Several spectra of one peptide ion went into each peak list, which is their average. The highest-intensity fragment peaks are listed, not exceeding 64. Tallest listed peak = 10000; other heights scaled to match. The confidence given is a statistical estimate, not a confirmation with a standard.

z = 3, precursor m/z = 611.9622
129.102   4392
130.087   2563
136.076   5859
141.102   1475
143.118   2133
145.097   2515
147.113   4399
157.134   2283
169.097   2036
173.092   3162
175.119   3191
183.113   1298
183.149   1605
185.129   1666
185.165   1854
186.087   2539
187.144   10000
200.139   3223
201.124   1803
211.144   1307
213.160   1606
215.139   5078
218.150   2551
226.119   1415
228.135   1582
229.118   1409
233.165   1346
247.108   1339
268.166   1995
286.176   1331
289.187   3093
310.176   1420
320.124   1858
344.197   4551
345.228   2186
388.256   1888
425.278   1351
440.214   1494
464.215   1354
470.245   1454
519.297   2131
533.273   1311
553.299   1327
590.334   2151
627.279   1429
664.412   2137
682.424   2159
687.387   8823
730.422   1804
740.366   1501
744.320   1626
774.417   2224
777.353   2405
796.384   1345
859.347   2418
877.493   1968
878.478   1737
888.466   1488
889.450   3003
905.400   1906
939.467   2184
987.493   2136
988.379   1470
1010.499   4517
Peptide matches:
#1 ATIDGLEN(+0.98)MNSPAMVAAK, uncertain, 50%
#2 ATIDGLENMN(+0.98)SPAMVAAK, uncertain, 50%
Ions assigned for the leading candidate: 147.113 y1+; 218.150 y2+; 289.187 y3+; 145.097 y3++; 388.256 y4+; 519.297 y5+; 590.334 y6+; 687.387 y7+; 344.197 y7++; 774.417 y8+; 888.466 y9+; 173.092 b2+; 286.176 b3+; 129.102 y1-H2O+; 130.087 y1-NH3+; 200.139 y2-H2O+; 201.124 y2-NH3+; 268.166 b3-H2O+; 440.214 b5-H2O+; 553.299 b6-H2O+; 470.245 int. PAMVA

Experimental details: The sample was sourced from Escherichia coli. Ion dissociation was performed by HCD.